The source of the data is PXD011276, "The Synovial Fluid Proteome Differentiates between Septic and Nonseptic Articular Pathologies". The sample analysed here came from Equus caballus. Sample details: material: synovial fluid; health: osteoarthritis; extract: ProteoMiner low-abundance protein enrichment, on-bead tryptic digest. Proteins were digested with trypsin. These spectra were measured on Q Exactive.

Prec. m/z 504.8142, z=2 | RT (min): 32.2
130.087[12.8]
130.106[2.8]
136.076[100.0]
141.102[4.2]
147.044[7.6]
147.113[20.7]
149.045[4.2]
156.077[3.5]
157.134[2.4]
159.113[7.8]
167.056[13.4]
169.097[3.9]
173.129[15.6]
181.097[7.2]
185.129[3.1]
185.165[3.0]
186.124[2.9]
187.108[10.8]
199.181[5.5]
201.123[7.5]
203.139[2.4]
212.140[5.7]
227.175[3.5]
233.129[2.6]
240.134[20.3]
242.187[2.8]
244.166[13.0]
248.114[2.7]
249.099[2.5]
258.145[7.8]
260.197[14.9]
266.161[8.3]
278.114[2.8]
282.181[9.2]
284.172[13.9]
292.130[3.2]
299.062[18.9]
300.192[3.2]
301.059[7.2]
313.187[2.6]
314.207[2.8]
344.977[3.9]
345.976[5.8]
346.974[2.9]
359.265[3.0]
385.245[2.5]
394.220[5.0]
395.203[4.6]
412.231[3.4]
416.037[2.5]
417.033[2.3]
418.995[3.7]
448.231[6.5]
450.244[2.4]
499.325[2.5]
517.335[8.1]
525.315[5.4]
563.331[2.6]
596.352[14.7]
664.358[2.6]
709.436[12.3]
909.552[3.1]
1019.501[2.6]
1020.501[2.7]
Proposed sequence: VSILAIQHK
Estimated probability: 99%
Modifications: none; Theoretical neutral mass: 1007.6128 Da; Share of listed intensity explained: 30%; Bond coverage: 8 of 8; Termini: one end was not made by the enzyme
Peak labels: 130.087 is y1-17 | 147.113 is y1 | 159.113 is a2 | 169.097 is b2-18 | 187.108 is b2 | 266.161 is y2-18 | 282.181 is b3-18 | 284.172 is y2 | 300.192 is b3 | 313.187 is internal AIQ | 314.207 is internal SIL | 385.245 is internal SILA | 394.220 is y3-18 | 395.203 is y3-17 | 412.231 is y3 | 450.244 is internal AIQH | 525.315 is y4 | 596.352 is y5 | 709.436 is y6 | 909.552 is y8